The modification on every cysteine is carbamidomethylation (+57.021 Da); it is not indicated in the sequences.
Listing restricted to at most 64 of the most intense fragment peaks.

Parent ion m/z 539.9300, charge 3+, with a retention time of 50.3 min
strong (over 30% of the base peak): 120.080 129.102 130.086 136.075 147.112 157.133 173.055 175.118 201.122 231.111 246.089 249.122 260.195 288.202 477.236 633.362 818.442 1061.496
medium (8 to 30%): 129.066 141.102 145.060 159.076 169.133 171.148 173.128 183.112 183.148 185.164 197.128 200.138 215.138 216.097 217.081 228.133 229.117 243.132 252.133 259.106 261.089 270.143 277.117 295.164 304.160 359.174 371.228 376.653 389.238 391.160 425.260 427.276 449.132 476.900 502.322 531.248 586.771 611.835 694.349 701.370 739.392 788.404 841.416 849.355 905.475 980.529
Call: EVLSQGSESFEHIR (prob. 99%)
Modifications: none; Molecular formula: C69H108N20O25; Theoretical neutral mass: 1616.7794 Da; Error: -7.0 ppm; Matched intensity: 22%; Bond coverage: 7 of 13; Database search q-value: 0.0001; Source protein: Cardiomyopathy-associated protein 5 (Cmya5, Q70KF4); Species: Mus musculus; Precursor neutral mass: 1616.768 Da
Fragment ions: y1 at 175.118; y2 at 288.202; y3 at 425.260; y5 at 701.370; y6 at 788.404; y9 at 1061.496; y9++ at 531.248; b2 at 229.117; y10-NH3++ at 586.771; a2 at 201.122; immonium F at 120.080

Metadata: The sample originates from Mus musculus. Sample details: strain: C57BL/6J; material: quadriceps muscle; extract: multiplexed kinase inhibitor bead enrichment. The proteins had been digested by trypsin. Spectra from Q Exactive HF, fragmentation method HCD.